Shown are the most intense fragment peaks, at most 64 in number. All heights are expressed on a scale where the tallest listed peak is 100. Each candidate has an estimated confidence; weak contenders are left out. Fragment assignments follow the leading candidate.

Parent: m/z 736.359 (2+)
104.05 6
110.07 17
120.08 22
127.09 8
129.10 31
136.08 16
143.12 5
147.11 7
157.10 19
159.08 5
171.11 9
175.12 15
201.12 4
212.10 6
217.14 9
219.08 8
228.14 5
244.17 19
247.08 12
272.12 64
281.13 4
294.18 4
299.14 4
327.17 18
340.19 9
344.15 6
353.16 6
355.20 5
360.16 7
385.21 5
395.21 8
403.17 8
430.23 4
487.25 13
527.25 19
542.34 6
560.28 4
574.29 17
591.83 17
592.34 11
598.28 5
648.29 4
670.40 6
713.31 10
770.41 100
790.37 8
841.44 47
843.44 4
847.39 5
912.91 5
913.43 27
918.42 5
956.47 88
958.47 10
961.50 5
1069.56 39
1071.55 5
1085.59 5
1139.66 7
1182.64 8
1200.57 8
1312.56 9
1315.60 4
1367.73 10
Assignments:
- 147.11: y1 +K
- 244.17: y2 +P
- 430.23: y4 +GE
- 487.25: y5 +G
- 574.29: y6 +S
- 770.41: y8 +PV
- 841.44: y9 +A
- 956.47: y10 +D
- 1069.56: y11 +L
- 157.10: b2 +GV
- 272.12: b3 +D
- 403.17: b4 +M
- 355.20: y3-H2O
- 129.10: a2
- 219.08: int. DM-CO
- 247.08: int. DM
- 360.16: int. DML
- 527.25: int. PVSGGE
- 104.05: imm M
Candidate peptides:
1) GVDMLDAPVSGGEPK (confidence 99%)
Intensity explained: 58% | Backbone bonds with an ion: 11 of 14 | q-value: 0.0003 | Stretches of unproven order: G1-V2, P8-V9, G12-E13

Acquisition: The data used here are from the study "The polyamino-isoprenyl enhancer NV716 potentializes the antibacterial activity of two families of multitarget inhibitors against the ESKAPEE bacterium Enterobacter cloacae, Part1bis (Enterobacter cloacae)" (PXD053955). Species: Enterobacter cloacae. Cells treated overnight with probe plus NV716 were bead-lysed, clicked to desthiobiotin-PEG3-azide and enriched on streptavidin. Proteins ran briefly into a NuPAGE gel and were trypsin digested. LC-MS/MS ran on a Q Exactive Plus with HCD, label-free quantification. The digestion used trypsin. Note that the instrument was Q Exactive Plus. Fragment m/z values are singly charged equivalents where a charge could be assigned, and as recorded otherwise.